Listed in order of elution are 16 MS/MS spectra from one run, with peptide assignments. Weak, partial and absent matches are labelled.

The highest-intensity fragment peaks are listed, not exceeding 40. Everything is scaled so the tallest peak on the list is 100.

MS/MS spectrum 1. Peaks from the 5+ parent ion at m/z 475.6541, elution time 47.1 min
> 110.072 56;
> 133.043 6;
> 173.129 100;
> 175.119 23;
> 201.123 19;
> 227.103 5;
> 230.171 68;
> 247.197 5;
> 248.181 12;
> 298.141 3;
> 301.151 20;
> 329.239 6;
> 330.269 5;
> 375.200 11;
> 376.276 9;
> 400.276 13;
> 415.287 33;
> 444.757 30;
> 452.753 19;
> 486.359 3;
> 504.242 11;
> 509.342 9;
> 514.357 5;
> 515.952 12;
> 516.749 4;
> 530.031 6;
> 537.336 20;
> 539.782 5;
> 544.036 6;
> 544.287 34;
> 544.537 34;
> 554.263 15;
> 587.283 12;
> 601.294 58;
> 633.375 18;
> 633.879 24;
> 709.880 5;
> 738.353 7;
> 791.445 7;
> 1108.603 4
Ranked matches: {"SLGK[TMT6plex]VGSK[TMT6plex]C[Carbamidomethyl]C[Carbamidomethyl]THPEAER": "99%"}
Mods: a TMT 6/10/11-plex tag on K4, a TMT 6/10/11-plex tag on K8, carbamidomethylation on C9 and carbamidomethylation on C10; Precursor neutral mass: 2373.234 Da
Fragment ions:
110.072: imm. H
133.043: imm. C(cam)
173.129: a2
175.119: y1
201.123: b2
227.103: int PE
230.171: cleaved tag
298.141: int PEA
301.151: y5^2
375.200: y3
415.287: int GK[TMT6plex]
504.242: y4
514.357: int GK[TMT6plex]V
554.263: y12^3
587.283: y13^3
601.294: y5
738.353: y6

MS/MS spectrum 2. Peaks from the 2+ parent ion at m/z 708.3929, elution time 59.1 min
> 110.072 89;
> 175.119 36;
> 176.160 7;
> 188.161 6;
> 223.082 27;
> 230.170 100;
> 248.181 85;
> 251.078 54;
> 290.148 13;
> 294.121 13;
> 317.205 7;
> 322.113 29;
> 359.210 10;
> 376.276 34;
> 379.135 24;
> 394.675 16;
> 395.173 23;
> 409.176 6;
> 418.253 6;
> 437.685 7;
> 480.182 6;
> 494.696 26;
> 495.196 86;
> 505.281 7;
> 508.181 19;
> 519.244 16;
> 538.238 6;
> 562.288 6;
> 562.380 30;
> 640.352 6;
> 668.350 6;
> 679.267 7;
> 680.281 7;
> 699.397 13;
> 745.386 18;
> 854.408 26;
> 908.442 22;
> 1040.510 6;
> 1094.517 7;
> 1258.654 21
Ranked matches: {"[TMT6plex]-STSYADSVK[TMT6plex]": "75%", "something else": "25%"}
Precursor neutral mass: 1414.771 Da
Fragment ions:
230.170: cleaved tag
317.205: b1
376.276: y1
418.253: b2
505.281: b3
562.380: y3
640.352: a4
668.350: b4
699.397: precursor-H2O^2
854.408: b6
1040.510: b8

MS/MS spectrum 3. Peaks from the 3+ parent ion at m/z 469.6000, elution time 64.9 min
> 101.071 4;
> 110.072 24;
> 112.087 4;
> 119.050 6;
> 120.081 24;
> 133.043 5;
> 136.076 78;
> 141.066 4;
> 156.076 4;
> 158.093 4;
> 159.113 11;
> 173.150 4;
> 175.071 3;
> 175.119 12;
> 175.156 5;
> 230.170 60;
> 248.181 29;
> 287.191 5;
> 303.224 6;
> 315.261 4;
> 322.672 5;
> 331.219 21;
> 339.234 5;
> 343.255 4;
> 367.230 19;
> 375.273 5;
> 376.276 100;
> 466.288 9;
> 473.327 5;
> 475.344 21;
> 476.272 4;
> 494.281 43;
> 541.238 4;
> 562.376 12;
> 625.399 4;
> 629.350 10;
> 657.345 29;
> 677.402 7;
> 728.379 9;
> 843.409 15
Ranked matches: {"[TMT6plex]-TYYADSVK[TMT6plex] picked at isotope +2": "99%"}
Mods: a TMT 6/10/11-plex tag on the N-terminus and a TMT 6/10/11-plex tag on K8; Precursor neutral mass: 1405.778 Da (M+2 peak)
Fragment ions:
136.076: imm. Y
230.170: cleaved tag
303.224: a1
331.219: b1
376.276: y1
466.288: a2
475.344: y2
476.272: b2-H2O
494.281: b2
562.376: y3
629.350: a3
657.345: b3
677.402: y4
728.379: b4
843.409: b5

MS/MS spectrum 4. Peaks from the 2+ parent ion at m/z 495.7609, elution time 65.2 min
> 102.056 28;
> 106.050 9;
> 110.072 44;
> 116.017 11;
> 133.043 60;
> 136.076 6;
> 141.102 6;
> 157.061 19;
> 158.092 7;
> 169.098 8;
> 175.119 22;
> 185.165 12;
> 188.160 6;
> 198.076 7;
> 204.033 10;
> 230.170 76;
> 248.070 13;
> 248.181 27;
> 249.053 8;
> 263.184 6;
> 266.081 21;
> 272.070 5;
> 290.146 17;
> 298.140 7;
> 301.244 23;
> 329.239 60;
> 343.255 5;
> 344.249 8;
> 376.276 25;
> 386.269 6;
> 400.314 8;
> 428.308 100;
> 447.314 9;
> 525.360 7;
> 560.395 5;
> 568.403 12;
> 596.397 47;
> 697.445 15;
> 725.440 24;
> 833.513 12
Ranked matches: {"[TMT6plex]-VVPAEC[Carbamidomethyl]S": "99%"}
Mods: a TMT 6/10/11-plex tag on the N-terminus and carbamidomethylation on C6; Precursor neutral mass: 989.507 Da; Specificity: one end was not made by the enzyme
Fragment ions:
102.056: imm. E
106.050: y1
133.043: imm. C(cam)
230.170: cleaved tag
248.070: y2-H2O
266.081: y2
298.140: int PAE
301.244: a1
329.239: b1
400.314: a2
428.308: b2
525.360: b3
568.403: a4
596.397: b4
697.445: a5
725.440: b5

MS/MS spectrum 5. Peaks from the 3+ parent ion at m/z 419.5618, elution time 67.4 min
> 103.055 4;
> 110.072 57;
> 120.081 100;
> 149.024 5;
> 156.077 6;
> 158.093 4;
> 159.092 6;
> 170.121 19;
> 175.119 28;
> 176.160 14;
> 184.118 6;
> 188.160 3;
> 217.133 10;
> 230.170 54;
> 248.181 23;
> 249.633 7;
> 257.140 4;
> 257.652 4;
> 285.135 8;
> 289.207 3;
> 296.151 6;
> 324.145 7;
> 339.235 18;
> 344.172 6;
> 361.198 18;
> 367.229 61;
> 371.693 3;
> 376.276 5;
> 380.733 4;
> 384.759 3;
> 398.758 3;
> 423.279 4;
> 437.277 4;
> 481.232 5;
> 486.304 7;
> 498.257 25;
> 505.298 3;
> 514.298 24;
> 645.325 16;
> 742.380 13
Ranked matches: {"[TMT6plex]-HFPFHWR picked at isotope +1": "99%"}
Mods: a TMT 6/10/11-plex tag on the N-terminus; Precursor neutral mass: 1255.664 Da (M+1 peak)
Fragment ions:
110.072: imm. H
120.081: imm. F
158.093: y1-NH3
159.092: imm. W
175.119: y1
184.118: b1^2
230.170: cleaved tag
249.633: y3^2
257.140: int FH-CO
257.652: b2^2
285.135: int FH
296.151: int HW-CO
324.145: int HW
339.235: a1
344.172: y2-NH3
361.198: y2
367.229: b1
371.693: y5^2
481.232: y3-NH3
486.304: a2
498.257: y3
514.298: b2
645.325: y4
742.380: y5

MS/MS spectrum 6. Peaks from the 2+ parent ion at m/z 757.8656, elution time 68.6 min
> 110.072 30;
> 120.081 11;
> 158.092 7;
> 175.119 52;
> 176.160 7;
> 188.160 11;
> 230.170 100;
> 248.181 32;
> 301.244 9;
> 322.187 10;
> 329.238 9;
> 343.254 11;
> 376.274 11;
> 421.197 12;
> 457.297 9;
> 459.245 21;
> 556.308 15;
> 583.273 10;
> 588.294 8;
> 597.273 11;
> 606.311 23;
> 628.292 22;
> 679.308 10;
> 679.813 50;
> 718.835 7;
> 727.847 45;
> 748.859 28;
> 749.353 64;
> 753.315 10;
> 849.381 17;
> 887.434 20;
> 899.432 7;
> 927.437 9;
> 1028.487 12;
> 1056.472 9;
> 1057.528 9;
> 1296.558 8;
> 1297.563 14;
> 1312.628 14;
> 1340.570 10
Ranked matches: {"[TMT6plex]-FNDLGEEHFR plus a sodium ion in place of a proton (+21.982 Da), site not determined": "90%"}
Precursor neutral mass: 1513.717 Da
Fragment ions:
110.072: imm. H
120.081: imm. F
158.092: y1-NH3
175.119: y1
230.170: cleaved tag
322.187: y2
459.245: y3
588.294: y4
597.273: b8^2
628.292: b3
748.859: precursor-H2O^2
749.353: precursor-NH3^2
887.434: y7
927.437: b6
1028.487: a7
1056.472: b7

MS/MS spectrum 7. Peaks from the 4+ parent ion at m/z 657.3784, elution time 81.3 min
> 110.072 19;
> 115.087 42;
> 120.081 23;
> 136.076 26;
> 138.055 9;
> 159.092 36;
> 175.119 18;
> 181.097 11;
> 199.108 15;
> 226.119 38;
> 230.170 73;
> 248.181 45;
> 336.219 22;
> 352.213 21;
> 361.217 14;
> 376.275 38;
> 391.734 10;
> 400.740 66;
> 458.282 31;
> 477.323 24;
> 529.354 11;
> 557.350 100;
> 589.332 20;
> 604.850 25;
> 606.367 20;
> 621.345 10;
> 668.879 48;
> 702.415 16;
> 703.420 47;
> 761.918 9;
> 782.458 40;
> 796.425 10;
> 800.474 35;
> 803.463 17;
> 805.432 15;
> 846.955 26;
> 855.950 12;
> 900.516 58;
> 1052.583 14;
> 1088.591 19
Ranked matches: {"[TMT6plex]-YLDK[TMT6plex]TEQWSTLPPETK[TMT6plex] picked at isotope +3": "90%"}
Mods: a TMT 6/10/11-plex tag on the N-terminus, a TMT 6/10/11-plex tag on K4 and a TMT 6/10/11-plex tag on K16; Precursor neutral mass: 2625.484 Da (M+3 peak)
Fragment ions:
136.076: imm. Y
159.092: imm. W
230.170: cleaved tag
352.213: y4^2
376.275: y1
391.734: y5-H2O^2
400.740: y5^2
477.323: y2
604.850: b6^2
606.367: y3
621.345: b3
668.879: b7^2
703.420: y4
761.918: b8^2
782.458: y5-H2O
796.425: b9-H2O^2
800.474: y5
805.432: b9^2
846.955: b10-H2O^2

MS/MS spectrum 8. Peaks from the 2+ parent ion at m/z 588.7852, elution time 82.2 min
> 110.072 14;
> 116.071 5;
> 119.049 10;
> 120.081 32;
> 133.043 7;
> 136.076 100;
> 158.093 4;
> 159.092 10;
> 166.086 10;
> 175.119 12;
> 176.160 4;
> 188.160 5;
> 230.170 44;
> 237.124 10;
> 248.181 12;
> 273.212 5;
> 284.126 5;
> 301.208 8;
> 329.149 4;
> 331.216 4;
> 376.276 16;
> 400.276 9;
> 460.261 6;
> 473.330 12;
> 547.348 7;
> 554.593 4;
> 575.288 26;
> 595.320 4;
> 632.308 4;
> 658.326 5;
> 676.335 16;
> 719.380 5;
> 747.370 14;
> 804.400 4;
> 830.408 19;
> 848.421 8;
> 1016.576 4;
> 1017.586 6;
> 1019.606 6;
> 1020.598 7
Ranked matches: {"[TMT6plex]-TEDTATYF": "99%"}
Mods: a TMT 6/10/11-plex tag on the N-terminus; Precursor neutral mass: 1175.556 Da; Specificity: one end was not made by the enzyme
Fragment ions:
120.081: imm. F
136.076: imm. Y
166.086: y1
230.170: cleaved tag
329.149: y2
331.216: b1
460.261: b2
575.288: b3
658.326: b4-H2O
676.335: b4
719.380: a5
747.370: b5
830.408: b6-H2O
848.421: b6

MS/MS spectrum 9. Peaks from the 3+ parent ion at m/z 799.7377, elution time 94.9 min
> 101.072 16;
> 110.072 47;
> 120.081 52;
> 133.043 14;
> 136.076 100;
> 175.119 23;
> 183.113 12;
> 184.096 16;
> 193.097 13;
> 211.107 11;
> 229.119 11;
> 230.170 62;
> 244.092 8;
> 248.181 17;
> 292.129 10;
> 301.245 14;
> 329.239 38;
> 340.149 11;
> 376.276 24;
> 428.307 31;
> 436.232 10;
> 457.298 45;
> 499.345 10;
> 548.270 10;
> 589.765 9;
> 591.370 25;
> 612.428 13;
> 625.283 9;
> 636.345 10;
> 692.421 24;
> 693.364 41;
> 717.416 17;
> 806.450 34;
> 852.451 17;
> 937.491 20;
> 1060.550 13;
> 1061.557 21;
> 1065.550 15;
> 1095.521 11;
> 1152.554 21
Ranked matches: {"[TMT6plex]-VVYTC[Carbamidomethyl]NEGYQMLGTINFR picked at isotope +3": "99%"}
Mods: a TMT 6/10/11-plex tag on the N-terminus and carbamidomethylation on C5; Precursor neutral mass: 2396.191 Da (M+3 peak)
Fragment ions:
101.072: imm. Q
120.081: imm. F
133.043: imm. C(cam)
136.076: imm. Y
175.119: y1
230.170: cleaved tag
244.092: int NE
292.129: int YQ
301.245: a1
329.239: b1
428.307: b2
436.232: y3
591.370: b3
692.421: b4
852.451: b5
1061.557: y9-H2O
1095.521: b7
1152.554: b8

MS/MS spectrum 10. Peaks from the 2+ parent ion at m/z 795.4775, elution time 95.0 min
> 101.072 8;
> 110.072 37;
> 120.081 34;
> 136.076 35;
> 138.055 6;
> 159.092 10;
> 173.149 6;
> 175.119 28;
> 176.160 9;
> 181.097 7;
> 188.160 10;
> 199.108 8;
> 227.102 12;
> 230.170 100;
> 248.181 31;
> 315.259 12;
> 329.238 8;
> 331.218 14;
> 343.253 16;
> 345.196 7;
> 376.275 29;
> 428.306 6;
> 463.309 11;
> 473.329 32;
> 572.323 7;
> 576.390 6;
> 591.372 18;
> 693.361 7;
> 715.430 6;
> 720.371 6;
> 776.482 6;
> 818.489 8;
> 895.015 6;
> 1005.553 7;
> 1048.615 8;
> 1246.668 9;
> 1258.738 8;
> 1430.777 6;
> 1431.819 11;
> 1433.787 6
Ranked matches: {"[TMT6plex]-LTFLNLQGNALR picked at isotope +1": "55%", "something else": "45%"}
Precursor neutral mass: 1588.940 Da (M+1 peak)
Fragment ions:
101.072: imm. Q
120.081: imm. F
175.119: y1
230.170: cleaved tag
315.259: a1
343.253: b1
591.372: b3
818.489: b5
1246.668: y11

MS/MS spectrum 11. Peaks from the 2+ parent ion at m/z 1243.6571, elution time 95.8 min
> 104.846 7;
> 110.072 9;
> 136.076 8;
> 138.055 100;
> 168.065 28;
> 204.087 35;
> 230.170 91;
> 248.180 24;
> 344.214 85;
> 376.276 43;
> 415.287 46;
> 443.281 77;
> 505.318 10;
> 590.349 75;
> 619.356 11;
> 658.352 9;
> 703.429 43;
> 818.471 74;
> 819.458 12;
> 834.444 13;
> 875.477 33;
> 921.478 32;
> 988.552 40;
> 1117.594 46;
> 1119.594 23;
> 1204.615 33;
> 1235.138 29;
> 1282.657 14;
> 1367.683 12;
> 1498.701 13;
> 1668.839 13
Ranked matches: {"[TMT6plex]-NVFIN[Deamidated]GIMYSPVSNTNEK[TMT6plex]": "98%"}
Mods: a TMT 6/10/11-plex tag on the N-terminus, deamidation on N5 and a TMT 6/10/11-plex tag on K18; Precursor neutral mass: 2485.300 Da
Fragment ions:
136.076: imm. Y
230.170: cleaved tag
344.214: b1
376.276: y1
415.287: a2
443.281: b2
505.318: y2
590.349: b3
619.356: y3
703.429: b4
818.471: b5
834.444: y5
875.477: b6
921.478: y6
988.552: b7
1117.594: y8
1119.594: b8
1204.615: y9
1235.138: precursor-NH3^2
1282.657: b9
1367.683: y10
1668.839: y13

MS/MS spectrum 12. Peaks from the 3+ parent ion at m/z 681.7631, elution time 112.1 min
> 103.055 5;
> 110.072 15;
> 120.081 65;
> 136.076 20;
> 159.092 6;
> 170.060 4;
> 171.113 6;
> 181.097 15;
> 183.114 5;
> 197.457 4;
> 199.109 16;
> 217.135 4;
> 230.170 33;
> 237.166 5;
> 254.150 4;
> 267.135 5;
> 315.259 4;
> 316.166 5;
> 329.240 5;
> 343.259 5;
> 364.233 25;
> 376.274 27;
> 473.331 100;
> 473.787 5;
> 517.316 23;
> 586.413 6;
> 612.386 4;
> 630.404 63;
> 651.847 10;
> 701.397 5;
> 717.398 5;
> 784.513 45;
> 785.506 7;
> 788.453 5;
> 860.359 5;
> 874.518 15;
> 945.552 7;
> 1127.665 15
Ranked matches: {"[TMT6plex]-LSSLPFALSIPTLPK[TMT6plex] picked at isotope +1": "99%"}
Mods: a TMT 6/10/11-plex tag on the N-terminus and a TMT 6/10/11-plex tag on K15; Precursor neutral mass: 2042.267 Da (M+1 peak)
Fragment ions:
120.081: imm. F
171.113: int PT-CO
181.097: int PT-H2O
199.109: int PT
230.170: cleaved tag
237.166: y2^2
315.259: a1
316.166: int PFA
343.259: b1
376.274: y1
473.331: y2
517.316: b3
586.413: y3
612.386: b4-H2O
630.404: b4
784.513: y5
874.518: b6
945.552: b7
1127.665: b9-H2O

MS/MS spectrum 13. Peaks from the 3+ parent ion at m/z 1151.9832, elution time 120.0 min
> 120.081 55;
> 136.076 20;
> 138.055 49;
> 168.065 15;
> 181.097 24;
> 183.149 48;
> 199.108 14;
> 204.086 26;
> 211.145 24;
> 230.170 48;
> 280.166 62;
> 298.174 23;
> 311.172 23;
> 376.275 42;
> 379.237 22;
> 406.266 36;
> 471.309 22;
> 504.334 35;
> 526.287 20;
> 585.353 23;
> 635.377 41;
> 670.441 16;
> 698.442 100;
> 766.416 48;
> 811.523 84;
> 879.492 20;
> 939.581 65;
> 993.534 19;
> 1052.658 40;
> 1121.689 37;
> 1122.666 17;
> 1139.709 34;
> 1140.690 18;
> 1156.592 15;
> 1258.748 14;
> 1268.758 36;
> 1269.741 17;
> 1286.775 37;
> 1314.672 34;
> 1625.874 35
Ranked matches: {"[TMT6plex]-LQGGLIQLSFP[Oxidation]LSVEPTLGTYNIMMQK[TMT6plex] picked at isotope +1": "70%", "[TMT6plex]-LQGGLIQLSFPLSVEP[Oxidation]TLGTYNIMMQK[TMT6plex] picked at isotope +1": "15%"}
Precursor neutral mass: 3452.928 Da (M+1 peak)
Fragment ions under the best match:
120.081: imm. F
136.076: imm. Y
181.097: int PT-H2O
199.108: int PT
230.170: cleaved tag
376.275: y1
471.309: b2
504.334: y2
585.353: b4
635.377: y3
670.441: a5
698.442: b5
766.416: y4
811.523: b6
879.492: y5
939.581: b7
993.534: y6
1052.658: b8
1121.689: b9-H2O
1122.666: b9-NH3
1139.709: b9
1156.592: y7
1268.758: b10-H2O
1269.741: b10-NH3
1286.775: b10
1314.672: y9
1625.874: y12

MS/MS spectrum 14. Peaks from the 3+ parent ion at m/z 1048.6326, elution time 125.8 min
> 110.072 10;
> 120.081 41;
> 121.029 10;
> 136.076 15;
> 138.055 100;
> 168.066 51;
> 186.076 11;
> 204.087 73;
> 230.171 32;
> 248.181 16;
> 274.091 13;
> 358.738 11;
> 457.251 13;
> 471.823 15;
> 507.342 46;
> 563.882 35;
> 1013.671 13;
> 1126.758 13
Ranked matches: {"[TMT6plex]-K[TMT6plex]EILALPLLDPASLLNLWVQPQGR picked at isotope +1": "60%", "something else": "40%"}
Precursor neutral mass: 3142.876 Da (M+1 peak)
Fragment ions:
230.171: cleaved tag
358.738: b2^2
457.251: y4
471.823: b4^2
507.342: b5^2
563.882: b6^2
1013.671: b5
1126.758: b6

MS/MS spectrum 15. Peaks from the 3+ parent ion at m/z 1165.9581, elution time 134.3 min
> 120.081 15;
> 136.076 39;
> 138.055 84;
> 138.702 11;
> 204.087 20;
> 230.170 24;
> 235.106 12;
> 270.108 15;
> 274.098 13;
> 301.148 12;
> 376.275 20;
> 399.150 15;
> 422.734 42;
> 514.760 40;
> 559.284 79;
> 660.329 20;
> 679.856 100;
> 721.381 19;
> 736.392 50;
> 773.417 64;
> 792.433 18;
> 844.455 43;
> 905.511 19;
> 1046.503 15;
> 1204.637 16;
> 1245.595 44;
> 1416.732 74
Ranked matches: {"[TMT6plex]-VESDIASDAQLLLYAFLPDGEIIADTEK[TMT6plex] picked at isotope +1": "90%"}
Mods: a TMT 6/10/11-plex tag on the N-terminus and a TMT 6/10/11-plex tag on K28; Precursor neutral mass: 3494.852 Da (M+1 peak)
Fragment ions:
120.081: imm. F
136.076: imm. Y
230.170: cleaved tag
235.106: int YA
270.108: int PDG
376.275: y1
399.150: int PDGE
660.329: b4
721.381: y4
773.417: b5
792.433: y5
844.455: b6
905.511: y6
1046.503: b8
1204.637: y9
1245.595: b10
1416.732: y11

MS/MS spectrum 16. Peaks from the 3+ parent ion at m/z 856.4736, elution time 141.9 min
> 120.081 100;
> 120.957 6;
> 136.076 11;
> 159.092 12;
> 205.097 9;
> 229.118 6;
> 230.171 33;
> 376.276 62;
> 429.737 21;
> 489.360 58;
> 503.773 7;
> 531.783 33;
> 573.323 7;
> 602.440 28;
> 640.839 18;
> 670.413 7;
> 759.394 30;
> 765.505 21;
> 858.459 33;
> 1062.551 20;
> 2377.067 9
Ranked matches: {"[TMT6plex]-ASGQWVFGFAFFVEYLIK[TMT6plex]": "90%"}
Mods: a TMT 6/10/11-plex tag on the N-terminus and a TMT 6/10/11-plex tag on K18; Precursor neutral mass: 2566.399 Da; Specificity: one end was not made by the enzyme
Fragment ions:
120.081: imm. F
136.076: imm. Y
159.092: imm. W
205.097: int FG
229.118: int VE
230.171: cleaved tag
376.276: y1
489.360: y2
573.323: b4
602.440: y3
759.394: b5
765.505: y4
858.459: b6
1062.551: b8

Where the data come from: The sample was taken from Felis catus. The study looks for serum protein biomarkers of feline primary cardiomyopathy with congestive heart failure. Serum from cats with cardiomyopathy and congestive heart failure, cats with asymptomatic cardiomyopathy and healthy cats was compared by TMT-based quantitative proteomics. Each run is a TMT sixplex pool of five samples plus a pooled internal standard. Sample details: material: serum. Peptides were produced with trypsin as the protease. Acquisition instrument: Q Exactive.